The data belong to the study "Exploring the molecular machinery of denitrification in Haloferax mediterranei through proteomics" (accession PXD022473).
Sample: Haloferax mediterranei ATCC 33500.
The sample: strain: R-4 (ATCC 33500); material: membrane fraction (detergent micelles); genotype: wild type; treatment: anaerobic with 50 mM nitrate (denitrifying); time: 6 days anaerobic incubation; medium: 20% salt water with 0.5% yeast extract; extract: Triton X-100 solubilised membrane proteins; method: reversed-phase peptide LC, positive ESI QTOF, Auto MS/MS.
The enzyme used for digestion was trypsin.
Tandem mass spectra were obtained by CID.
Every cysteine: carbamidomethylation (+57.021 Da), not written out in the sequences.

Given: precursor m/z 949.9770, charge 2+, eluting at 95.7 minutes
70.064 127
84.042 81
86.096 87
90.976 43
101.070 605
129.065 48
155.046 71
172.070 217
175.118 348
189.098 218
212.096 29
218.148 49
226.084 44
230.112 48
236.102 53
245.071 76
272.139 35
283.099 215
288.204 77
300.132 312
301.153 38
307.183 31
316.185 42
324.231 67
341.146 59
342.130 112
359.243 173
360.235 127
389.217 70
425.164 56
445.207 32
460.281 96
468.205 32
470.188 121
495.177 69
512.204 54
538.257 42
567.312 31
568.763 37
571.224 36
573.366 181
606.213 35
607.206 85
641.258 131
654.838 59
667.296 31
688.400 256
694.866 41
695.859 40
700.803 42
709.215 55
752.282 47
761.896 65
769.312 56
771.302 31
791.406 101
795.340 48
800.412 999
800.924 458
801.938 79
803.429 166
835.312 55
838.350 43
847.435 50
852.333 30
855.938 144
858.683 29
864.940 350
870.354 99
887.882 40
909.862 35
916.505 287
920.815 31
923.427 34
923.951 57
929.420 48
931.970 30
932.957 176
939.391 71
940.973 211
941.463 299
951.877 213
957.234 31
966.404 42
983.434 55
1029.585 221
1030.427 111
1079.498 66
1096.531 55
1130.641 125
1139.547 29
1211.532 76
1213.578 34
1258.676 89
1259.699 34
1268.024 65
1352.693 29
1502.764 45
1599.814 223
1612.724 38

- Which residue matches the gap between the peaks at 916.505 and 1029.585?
  Peak-to-peak difference 113.080; matches leucine or isoleucine (L/I), residue mass 113.084.

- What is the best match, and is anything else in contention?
  GNQPDEQTLLDDLTALR (confidence 99%)

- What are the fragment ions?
  800.412 = y14++; 101.070 = immonium Q; 175.118 = y1+; 300.132 = b3+; 941.463 = precursor-NH3++; 916.505 = y8+; 688.400 = y6+; 1599.814 = y14+; 1029.585 = y9+; 172.070 = b2+; 283.099 = b3-NH3+; 940.973 = precursor-H2O++; 573.366 = y5+; 359.243 = y3+; 803.429 = y7+; 855.938 = y15-NH3++; 641.258 = b6+; 70.064 = immonium P; 1130.641 = y10+; 470.188 = internal-QPDE; 342.130 = internal-PDE; 791.406 = y14-H2O++; 870.354 = b8+; 460.281 = y4+; 1258.676 = y11+; 86.096 = immonium L/I; 288.204 = y2+; 1211.532 = b11+; 155.046 = b2-NH3+; 495.177 = b5-NH3+; 1079.498 = b10-NH3+; 341.146 = internal-QPD; 769.312 = b7+; 983.434 = b9+; 1096.531 = b10+; 512.204 = b5+; 230.112 = internal-QT; 752.282 = b7-NH3+; 1502.764 = y13+; 966.404 = b9-NH3+; 272.139 = a3+; 852.333 = b8-H2O+

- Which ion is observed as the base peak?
  The peak at m/z 800.412 is the ion y14++, which here means the last 14 residues (PDEQTLLDDLTALR), charge 2+.

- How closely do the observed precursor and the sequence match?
  Against the calculated m/z of 949.9763, the error is +0.7 ppm.

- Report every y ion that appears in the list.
  y1, y2, y3, y4, y5, y6, y7, y8, y9, y10, y11, y13 and y14.

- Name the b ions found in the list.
  b2, b3, b5, b6, b7, b8, b9, b10 and b11.